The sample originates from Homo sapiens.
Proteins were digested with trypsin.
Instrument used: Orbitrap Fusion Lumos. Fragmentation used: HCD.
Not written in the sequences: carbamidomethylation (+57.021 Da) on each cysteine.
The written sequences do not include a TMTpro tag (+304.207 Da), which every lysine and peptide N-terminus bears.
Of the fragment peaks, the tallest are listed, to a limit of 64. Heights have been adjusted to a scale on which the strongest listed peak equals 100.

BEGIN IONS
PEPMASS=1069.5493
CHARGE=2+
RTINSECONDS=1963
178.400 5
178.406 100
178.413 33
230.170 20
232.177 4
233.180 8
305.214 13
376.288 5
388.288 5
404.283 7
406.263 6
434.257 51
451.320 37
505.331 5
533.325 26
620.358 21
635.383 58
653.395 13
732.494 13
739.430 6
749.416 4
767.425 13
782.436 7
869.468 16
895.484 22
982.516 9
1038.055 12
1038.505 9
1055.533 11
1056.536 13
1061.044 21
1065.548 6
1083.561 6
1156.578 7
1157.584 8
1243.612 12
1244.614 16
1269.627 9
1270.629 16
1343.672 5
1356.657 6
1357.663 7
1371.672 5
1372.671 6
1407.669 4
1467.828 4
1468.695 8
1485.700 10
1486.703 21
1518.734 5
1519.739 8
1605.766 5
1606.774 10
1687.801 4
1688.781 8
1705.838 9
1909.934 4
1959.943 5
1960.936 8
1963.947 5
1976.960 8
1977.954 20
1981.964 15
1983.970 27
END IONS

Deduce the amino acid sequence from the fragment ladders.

The neutral mass of the precursor (m/z 1069.5493, 2+) is 2137.084 Da.

y series, C-terminal end first, starting from the mass of water plus a proton (19.018):
y1 451.320: +432.302 = K(+304.21)
y(n) 653.395: +202.075 = a gap that fits A + M, or D + S (order open)
y(n) 782.436: +129.041 = E
y(n) 869.468: +87.032 = S
y(n) 1055.533: +186.065 = a gap that fits W, or A + D, or E + G (order open)
y(n) 1156.578: +101.045 = T
y(n) 1243.612: +87.034 = S
y(n) 1371.672: +128.060 = Q
y(n) 1518.734: +147.062 = F
y(n) 1605.766: +87.032 = S
Last y ion to MH+: 532.33 = a gap that fits D + L/I, or E + V, after taking off the terminal +304.21 (order open)

For the b series, read from the N-terminus and start from a proton (1.007):
b1 434.257: +433.250 = E with the terminal +304.21
b2 533.325: +99.068 = V
b3 620.358: +87.033 = S
b4 767.425: +147.067 = F
b5 895.484: +128.059 = Q
b6 982.516: +87.032 = S
b7 1083.561: +101.045 = T
b(n) 1269.627: +186.066 = a gap that fits W, or A + D, or E + G (order open)
b(n) 1356.657: +87.030 = S
b(n) 1485.700: +129.043 = E
Gap from the last b ion to MH+ - H2O: 634.38 = a gap of unknown composition

Result: EVSFQST(186.066 Da)SE(202.075 Da)K, incomplete where a mass is shown.

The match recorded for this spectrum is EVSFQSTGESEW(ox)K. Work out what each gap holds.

186.066 = GE (calculated 186.064)
202.075 = W(ox) (calculated 202.074)
Calculated mass 2137.082 Da; observed 2137.084 Da.

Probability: 90%
Fragment assignments:
- whole tag, 305.214
- a1, 406.263
- b1, 434.257
- y1, 451.320
- a2, 505.331
- b2, 533.325
- b3, 620.358
- y2-18, 635.383
- y2, 653.395
- a4, 739.430
- b4-18, 749.416
- b4, 767.425
- y3, 782.436
- y4, 869.468
- b5, 895.484
- b6, 982.516
- y6-17, 1038.505
- y6, 1055.533
- y6 13C, 1056.536
- precursor-17(2+), 1061.044
- b7-18, 1065.548
- b7, 1083.561
- y7, 1156.578
- y7 13C, 1157.584
- y8, 1243.612
- y8 13C, 1244.614
- b9, 1269.627
- b10, 1356.657
- b10 13C, 1357.663
- y9, 1371.672
- y9 13C, 1372.671
- b11, 1485.700
- y10, 1518.734
- y10 13C, 1519.739
- y11, 1605.766